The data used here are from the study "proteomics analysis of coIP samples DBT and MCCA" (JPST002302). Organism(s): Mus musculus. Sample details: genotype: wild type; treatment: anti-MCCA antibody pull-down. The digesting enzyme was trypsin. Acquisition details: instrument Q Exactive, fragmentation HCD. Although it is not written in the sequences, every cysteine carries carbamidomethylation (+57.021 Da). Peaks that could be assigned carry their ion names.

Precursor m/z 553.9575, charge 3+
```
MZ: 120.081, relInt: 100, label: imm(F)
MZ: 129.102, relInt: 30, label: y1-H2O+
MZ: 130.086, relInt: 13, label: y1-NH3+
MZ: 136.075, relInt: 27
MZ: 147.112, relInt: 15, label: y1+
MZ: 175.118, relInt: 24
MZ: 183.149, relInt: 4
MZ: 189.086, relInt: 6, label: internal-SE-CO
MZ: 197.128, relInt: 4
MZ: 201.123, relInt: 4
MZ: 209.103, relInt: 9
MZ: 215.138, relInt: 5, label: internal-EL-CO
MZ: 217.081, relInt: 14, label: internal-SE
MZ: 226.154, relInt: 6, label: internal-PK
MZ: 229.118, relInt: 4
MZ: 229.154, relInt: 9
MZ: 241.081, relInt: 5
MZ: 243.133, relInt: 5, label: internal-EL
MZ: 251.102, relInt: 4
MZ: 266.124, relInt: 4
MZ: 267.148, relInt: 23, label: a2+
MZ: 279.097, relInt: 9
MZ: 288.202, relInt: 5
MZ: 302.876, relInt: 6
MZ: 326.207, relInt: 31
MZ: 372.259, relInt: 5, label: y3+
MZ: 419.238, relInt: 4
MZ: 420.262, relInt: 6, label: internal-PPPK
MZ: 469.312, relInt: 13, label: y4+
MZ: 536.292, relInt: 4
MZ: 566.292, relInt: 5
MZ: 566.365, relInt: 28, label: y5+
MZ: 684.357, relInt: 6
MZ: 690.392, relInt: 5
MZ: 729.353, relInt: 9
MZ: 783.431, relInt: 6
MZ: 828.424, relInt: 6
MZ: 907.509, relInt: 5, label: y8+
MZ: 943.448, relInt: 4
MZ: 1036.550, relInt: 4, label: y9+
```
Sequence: FFSELEFGHPPPKK (90%)
Modifications: none; Precursor error: +3.0 ppm; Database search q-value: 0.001; Precursor neutral mass: 1658.851 Da